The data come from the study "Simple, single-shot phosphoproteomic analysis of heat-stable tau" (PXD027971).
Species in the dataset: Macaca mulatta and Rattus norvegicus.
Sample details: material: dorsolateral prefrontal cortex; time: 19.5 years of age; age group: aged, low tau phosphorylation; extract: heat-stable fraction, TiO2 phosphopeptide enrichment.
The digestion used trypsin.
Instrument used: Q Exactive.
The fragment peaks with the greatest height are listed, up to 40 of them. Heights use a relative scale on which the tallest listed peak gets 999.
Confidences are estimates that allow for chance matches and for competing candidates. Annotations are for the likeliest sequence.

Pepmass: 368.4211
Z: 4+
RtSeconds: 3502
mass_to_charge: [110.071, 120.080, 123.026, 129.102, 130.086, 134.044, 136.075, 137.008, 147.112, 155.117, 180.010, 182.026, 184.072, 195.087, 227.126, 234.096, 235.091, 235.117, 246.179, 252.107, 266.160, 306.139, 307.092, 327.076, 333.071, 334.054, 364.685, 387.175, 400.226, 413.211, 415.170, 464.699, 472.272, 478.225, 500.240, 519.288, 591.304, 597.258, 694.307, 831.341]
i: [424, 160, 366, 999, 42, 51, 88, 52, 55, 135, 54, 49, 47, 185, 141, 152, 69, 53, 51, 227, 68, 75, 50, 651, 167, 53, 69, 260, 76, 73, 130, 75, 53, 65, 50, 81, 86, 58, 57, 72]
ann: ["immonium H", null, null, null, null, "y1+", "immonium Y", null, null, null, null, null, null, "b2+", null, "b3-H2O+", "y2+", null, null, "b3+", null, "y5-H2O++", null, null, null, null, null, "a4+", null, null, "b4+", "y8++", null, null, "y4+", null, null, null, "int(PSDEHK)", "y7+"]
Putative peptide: HGGYKPSDEHKTD (confidence 99%)
Modified residues: none; Monoisotopic mass: 1469.6535 Da; Error: +1.2 ppm; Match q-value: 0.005; From protein: Creatine kinase B-type (CKB, A0A5F8ARU4); Protein positions: 97-109; Specificity: one end was not made by the enzyme; Stretches of unproven order: H1-G2, S7-E9, H10-K11